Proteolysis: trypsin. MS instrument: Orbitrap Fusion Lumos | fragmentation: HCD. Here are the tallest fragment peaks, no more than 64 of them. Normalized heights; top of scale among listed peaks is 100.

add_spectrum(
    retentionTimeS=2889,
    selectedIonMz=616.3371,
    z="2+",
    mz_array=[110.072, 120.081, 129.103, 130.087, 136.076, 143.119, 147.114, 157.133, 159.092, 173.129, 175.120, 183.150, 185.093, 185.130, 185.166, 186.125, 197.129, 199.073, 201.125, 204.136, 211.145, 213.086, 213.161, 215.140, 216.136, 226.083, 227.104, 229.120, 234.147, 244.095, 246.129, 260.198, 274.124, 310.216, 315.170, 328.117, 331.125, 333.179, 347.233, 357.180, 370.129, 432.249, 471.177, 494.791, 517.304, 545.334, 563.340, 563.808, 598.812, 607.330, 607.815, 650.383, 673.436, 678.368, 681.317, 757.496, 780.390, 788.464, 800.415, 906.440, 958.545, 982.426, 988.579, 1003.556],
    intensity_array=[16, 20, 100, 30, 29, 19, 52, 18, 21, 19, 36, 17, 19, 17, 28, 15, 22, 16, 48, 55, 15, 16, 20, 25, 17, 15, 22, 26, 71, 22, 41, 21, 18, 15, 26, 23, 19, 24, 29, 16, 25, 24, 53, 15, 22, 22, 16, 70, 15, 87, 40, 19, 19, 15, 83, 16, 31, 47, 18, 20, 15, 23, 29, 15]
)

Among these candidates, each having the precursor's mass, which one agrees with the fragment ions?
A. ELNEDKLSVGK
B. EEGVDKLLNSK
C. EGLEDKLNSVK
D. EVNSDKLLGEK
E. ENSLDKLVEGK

Select E (ENSLDKLVEGK). Matched b and y ions per candidate: 3 for A, 2 for B, 1 for C, 4 for D and 12 for E.

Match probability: 0.99
Peak labels:
ion	m/z
y1-H2O	129.103
y1-NH3	130.087
y1	147.114
y2-H2O	186.125
y2	204.136
b2-H2O	226.083
b2	244.095
y3-H2O	315.170
b3	331.125
y3	333.179
y4	432.249
y9++	494.791
y5	545.334
prec-H2O++	607.330
prec-NH3++	607.815
y6	673.436
y7	788.464
b7	800.415
y9	988.579